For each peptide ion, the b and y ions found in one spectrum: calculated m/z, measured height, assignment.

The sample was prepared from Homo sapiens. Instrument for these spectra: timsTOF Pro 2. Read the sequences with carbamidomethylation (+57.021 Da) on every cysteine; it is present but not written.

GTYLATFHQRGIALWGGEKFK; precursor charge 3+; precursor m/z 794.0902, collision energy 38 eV
322.1397 89 b3
422.2762 77 y3
435.2238 69 b4
588.3015 87 b10++
607.3086 40 b6
608.3402 60 y5
616.8122 80 b11++
665.3617 50 y6
673.3542 57 b12++
681.3881 56 y12++
708.8727 71 b13++
745.4174 7 y13++
754.3770 48 b7
765.4148 73 b14++
813.9468 100 y14++
851.4410 50 y7
858.4545 61 b15++
887.4810 20 y15++
938.0048 63 y16++
973.5234 65 y17++
1030.0654 79 y18++
1035.5621 67 y9
1044.0447 55 b19++
1111.5970 74 y19++
1205.6677 32 y11

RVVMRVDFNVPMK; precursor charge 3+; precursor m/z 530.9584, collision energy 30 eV
278.1533 10 y2
321.6971 19 b5++
355.2452 14 b3
375.2061 80 y3
428.7447 50 b7++
486.2857 9 b4
502.2789 30 b8++
553.2948 10 y9++
559.3004 100 b9++
588.3174 14 y5
608.8346 90 b10++
642.3868 6 b5
657.3610 17 b11++
668.3492 14 y11++
717.8834 14 y12++
722.8812 40 b12++
735.3858 18 y6
850.4128 10 y7
856.4822 3 b7
949.4811 9 y8
1003.5506 21 b8
1216.6619 8 b10

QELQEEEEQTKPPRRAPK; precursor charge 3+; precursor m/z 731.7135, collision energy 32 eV
371.1925 34 b3
499.2511 38 b4
718.9020 45 y12++
783.4233 88 y13++
847.9446 100 y14++
911.9739 34 y15++
968.5160 74 y16++

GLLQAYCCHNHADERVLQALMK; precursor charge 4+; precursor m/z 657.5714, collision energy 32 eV
278.1533 44 y2
284.1969 23 b3
412.2554 31 b4
483.2926 25 b5
544.3182 100 y9++
762.9012 36 y13++
802.4855 18 y7
911.4460 14 y15++
991.4613 47 y16++
1072.9929 42 y17++
1108.5115 31 y18++

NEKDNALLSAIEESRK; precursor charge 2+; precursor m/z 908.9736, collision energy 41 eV
487.2147 82 b4
601.2576 100 b5
785.3788 18 b7
898.4629 83 b8
919.4843 54 y8
1032.5684 61 y9
1056.5320 40 b10
1445.7594 48 y13

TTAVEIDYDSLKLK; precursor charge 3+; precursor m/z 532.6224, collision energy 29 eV
388.2918 100 y3
433.7527 91 y7++
501.3759 45 y4
547.8082 84 y9++
588.4079 74 y5
612.3295 48 y10++
661.8638 99 y11++
697.3823 83 y12++
703.4349 90 y6
866.4982 68 y7
981.5251 73 y8
1094.6093 39 y9
1223.6519 21 y10
1322.7202 45 y11

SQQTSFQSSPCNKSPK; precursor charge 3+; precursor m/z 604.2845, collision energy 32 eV
244.1656 49 y2
344.1565 50 b3
415.7131 70 y7++
445.2041 16 b4
459.2291 63 y8++
502.7451 54 y9++
566.7744 46 y10++
573.3355 29 y5
640.3086 34 y11++
683.8246 74 y12++
734.3484 52 y13++
798.3777 40 y14++
830.4189 100 y7
917.4509 25 y8
1004.4830 34 y9
1132.5415 12 y10
1279.6100 22 y11
1366.6420 29 y12

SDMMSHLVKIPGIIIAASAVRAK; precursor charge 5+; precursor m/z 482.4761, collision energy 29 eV
316.1979 85 y6++
500.3191 30 y10++
544.3566 63 y5
631.3886 100 y6
689.2382 78 b6
702.4257 100 y7
773.4628 50 y8
802.3222 65 b7
1029.4856 46 b9

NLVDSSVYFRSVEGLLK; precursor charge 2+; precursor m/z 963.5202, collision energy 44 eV
327.2027 97 b3
430.3024 100 y4
442.2296 71 b4
529.2617 45 b5
559.3450 92 y5
715.3621 28 b7
901.5466 54 y8
1048.6150 54 y9
1211.6783 43 y10
1484.8108 96 y13
1496.7380 83 b13
1666.8435 30 b15

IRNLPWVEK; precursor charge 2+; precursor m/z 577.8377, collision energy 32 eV
276.1554 53 y2
375.2238 48 y3
497.3194 100 b4
561.3031 54 y4
594.3722 42 b5
658.3559 39 y5
771.4399 28 y6
780.4515 21 b6
879.5200 56 b7
885.4828 95 y7
1008.5625 62 b8